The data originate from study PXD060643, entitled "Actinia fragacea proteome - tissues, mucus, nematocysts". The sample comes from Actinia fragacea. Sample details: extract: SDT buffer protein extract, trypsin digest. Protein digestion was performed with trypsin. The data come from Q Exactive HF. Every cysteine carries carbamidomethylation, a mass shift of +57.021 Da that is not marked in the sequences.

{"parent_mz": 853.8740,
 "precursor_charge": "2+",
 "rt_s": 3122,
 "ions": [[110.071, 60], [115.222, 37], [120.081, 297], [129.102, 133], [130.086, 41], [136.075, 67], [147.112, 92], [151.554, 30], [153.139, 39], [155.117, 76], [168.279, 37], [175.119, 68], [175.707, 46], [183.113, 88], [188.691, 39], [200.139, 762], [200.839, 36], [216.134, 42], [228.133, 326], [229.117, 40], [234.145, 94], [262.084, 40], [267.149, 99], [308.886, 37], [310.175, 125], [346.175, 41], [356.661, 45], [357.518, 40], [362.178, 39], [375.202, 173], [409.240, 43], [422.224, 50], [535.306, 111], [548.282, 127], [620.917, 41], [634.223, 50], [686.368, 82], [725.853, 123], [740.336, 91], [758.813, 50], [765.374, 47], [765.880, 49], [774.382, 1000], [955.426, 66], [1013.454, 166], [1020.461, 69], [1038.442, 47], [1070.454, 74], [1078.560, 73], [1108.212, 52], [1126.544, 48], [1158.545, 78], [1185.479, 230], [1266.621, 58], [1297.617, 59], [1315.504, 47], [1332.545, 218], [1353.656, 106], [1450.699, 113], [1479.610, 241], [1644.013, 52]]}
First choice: NIFFDDNTCGNVYK, probability 99%
Mods: only the fixed ones | Molecular formula: C75H107N19O25S | Calculated monoisotopic mass: 1705.7406 Da | Intensity explained: 45% | Cleavages seen: 9 of 13 | Protein match: Cuticle collagen 1-like (LOC116299669, A0A6P8IDG1) | Position in protein: 237-250 | Observed mass: 1705.733 Da | Specificity: one end was not made by the enzyme
Assignments:
| m/z | ion |
|---|---|
| 120.081 | Imm-F |
| 129.102 | y1-H2O |
| 130.086 | y1-NH3 |
| 136.075 | Imm-Y |
| 147.112 | y1 |
| 200.139 | a2 |
| 228.133 | b2 |
| 262.084 | int TC |
| 310.175 | y2 |
| 375.202 | b3 |
| 409.240 | y3 |
| 740.336 | y6 |
| 955.426 | y8 |
| 1070.454 | y9 |
| 1185.479 | y10 |
| 1332.545 | y11 |
| 1479.610 | y12 |